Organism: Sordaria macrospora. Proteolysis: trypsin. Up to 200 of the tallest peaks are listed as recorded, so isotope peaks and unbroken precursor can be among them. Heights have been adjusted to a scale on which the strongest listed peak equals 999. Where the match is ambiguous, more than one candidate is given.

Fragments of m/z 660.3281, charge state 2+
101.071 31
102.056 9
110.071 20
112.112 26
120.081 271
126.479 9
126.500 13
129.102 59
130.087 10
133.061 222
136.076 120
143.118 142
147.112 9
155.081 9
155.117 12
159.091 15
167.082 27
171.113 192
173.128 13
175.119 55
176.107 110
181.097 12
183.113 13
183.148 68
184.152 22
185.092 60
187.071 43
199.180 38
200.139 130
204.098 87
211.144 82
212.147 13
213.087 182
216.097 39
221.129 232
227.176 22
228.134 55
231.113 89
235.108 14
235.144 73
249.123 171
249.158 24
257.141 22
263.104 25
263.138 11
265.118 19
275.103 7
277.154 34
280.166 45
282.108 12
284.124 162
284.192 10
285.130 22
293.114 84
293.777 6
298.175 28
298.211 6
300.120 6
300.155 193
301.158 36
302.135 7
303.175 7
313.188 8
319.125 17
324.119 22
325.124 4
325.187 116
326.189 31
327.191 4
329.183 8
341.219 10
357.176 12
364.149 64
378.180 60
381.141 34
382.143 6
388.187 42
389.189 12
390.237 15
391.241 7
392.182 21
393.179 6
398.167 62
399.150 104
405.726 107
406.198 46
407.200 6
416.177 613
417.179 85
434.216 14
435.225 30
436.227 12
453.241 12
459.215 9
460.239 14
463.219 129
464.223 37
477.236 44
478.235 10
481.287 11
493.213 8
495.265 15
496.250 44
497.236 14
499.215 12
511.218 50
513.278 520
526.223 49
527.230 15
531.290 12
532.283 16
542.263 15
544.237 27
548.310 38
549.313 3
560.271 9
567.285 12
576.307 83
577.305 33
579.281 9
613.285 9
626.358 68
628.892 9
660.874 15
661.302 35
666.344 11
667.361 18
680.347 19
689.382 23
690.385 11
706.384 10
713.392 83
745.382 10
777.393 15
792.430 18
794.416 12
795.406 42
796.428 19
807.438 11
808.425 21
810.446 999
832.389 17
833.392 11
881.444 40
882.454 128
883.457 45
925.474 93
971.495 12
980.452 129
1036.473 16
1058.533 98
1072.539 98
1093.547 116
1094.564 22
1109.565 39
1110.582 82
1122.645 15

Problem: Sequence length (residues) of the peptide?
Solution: 12 residues.

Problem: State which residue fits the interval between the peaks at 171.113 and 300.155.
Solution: They sit 129.042 apart, and that matches glutamate (E) (residue mass 129.043).

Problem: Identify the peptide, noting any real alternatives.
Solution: AVEYILSQPDAN (very high)

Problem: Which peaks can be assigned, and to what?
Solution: 101.071 [immonium Q] | 102.056 [immonium E] | 133.061 [y1] | 136.076 [immonium Y] | 143.118 [a2] | 171.113 [b2] | 187.071 [y2-17] | 204.098 [y2] | 284.124 [PDA internal] | 285.130 [PDA internal iso1] | 300.155 [b3] | 301.158 [b3 iso1] | 319.125 [y3] | 329.183 [LSQ internal] | 388.187 [EYI-18 internal] | 389.189 [EYI-18 internal iso1] | 390.237 [YIL internal] | 391.241 [YIL internal iso1] | 392.182 [VEY internal] | 398.167 [y4-18] | 399.150 [y4-17] | 406.198 [EYI internal] | 407.200 [EYI internal iso1] | 416.177 [y4] | 417.179 [y4 iso1] | 435.225 [a4] | 436.227 [a4 iso1] | 463.219 [b4] | 464.223 [b4 iso1] | 526.223 [y5-18] | 527.230 [y5-18 iso1] | 544.237 [y5] | 548.310 [a5] | 549.313 [a5 iso1] | 576.307 [b5] | 577.305 [b5 iso1] | 689.382 [b6] | 690.385 [b6 iso1]
Further peaks fit a co-eluting peptide: FTFDPSLPPGSR [z=2] - 175.119 [y1] | 249.123 [b2] | 511.218 [b4] | 513.278 [y5] | 626.358 [y6] | 713.392 [y7] | 810.446 [y8] | 925.474 [y9] | 1072.539 [y10]